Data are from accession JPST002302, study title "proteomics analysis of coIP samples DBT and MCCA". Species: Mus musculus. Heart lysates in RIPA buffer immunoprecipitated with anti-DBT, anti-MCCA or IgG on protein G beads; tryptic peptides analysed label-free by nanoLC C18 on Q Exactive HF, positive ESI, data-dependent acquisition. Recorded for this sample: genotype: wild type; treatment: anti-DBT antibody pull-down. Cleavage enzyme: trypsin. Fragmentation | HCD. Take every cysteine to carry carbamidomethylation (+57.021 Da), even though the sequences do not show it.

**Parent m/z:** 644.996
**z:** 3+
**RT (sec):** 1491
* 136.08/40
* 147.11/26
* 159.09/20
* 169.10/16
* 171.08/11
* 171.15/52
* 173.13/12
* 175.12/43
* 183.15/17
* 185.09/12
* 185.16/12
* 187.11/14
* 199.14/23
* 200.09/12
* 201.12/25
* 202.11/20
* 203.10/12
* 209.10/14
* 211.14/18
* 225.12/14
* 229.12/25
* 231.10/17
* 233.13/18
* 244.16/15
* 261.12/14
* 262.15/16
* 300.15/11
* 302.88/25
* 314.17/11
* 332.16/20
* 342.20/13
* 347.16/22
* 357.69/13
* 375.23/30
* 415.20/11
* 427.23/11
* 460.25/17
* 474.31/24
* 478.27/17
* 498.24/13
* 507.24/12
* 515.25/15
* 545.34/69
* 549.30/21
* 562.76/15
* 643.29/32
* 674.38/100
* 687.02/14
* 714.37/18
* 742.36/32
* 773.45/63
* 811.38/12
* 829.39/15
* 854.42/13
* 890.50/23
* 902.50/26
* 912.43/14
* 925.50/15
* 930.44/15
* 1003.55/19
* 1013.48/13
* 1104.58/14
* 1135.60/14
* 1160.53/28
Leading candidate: WRGENVSTTEVEAVLSR
Confidence in the match: very strong
Mods: none | Molecular formula: C82H133N25O29 | Monoisotopic mass: 1931.9701 Da | Explained intensity: 56% | Cleavages seen: 12 of 16 | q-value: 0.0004 | Protein: Long-chain fatty acid transport protein 1 (Slc27a1, Q60714) | Position in protein: 514-530 | Taxon: Mus musculus
Ion assignments:
674.38 y6
545.34 y5
773.45 y7
175.12 y1
643.29 b5
742.36 b6
375.23 y3
1160.53 b10
902.50 y8
201.12 int(LS)
229.12 int(EV)
474.31 y4
159.09 Imm-W
1003.55 y9
714.37 a6
231.10 int(TE)
169.10 int(VS-H2O)
262.15 y2
930.44 b8
829.39 b7
912.43 b8-H2O
1104.58 y10
187.11 int(VS)
1013.48 b9-H2O
203.10 int(TT)
173.13 int(LS-CO)
811.38 b7-H2O
507.24 b9-H2O++
185.09 int(TT-H2O)
415.20 b7++
300.15 int(VEA)